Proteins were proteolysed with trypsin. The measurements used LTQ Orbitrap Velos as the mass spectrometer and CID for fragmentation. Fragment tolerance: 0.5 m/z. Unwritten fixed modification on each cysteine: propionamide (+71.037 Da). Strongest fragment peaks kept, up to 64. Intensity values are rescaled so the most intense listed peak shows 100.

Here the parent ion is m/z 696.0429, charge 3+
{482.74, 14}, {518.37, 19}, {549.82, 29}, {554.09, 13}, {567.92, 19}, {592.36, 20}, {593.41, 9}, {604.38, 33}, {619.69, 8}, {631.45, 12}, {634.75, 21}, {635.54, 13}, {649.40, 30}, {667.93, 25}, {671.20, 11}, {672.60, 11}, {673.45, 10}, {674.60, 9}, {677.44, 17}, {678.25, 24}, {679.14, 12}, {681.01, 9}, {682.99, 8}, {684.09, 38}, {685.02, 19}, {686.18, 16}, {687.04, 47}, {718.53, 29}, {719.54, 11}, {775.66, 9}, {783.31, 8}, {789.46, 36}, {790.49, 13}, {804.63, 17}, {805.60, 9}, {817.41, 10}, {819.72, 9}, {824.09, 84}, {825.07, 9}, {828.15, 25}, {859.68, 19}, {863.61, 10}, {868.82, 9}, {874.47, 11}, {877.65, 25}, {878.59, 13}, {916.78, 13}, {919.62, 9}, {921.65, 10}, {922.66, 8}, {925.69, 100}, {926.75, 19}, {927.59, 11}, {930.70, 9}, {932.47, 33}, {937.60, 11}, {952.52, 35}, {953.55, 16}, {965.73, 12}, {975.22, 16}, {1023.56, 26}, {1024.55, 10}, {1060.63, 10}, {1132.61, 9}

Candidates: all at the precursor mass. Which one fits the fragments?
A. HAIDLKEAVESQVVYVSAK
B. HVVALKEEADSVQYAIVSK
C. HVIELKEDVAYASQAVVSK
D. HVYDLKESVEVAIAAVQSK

Select C (HVIELKEDVAYASQAVVSK).

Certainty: confident
Ion assignments: 631.45 -> y6+, 718.53 -> y7+, 789.46 -> y8+, 952.52 -> y9+, 1023.56 -> y10+, 684.09 -> y13++, 804.63 -> y15++, 925.69 -> y17++, 975.22 -> y18++, 592.36 -> b5+, 482.74 -> b8++, 567.92 -> b10++, 649.40 -> b11++, 828.15 -> b15++, 877.65 -> b16++, 593.41 -> b5+ 13C, 719.54 -> y7+ 13C, 790.49 -> y8+ 13C, 953.55 -> y9+ 13C, 1024.55 -> y10+ 13C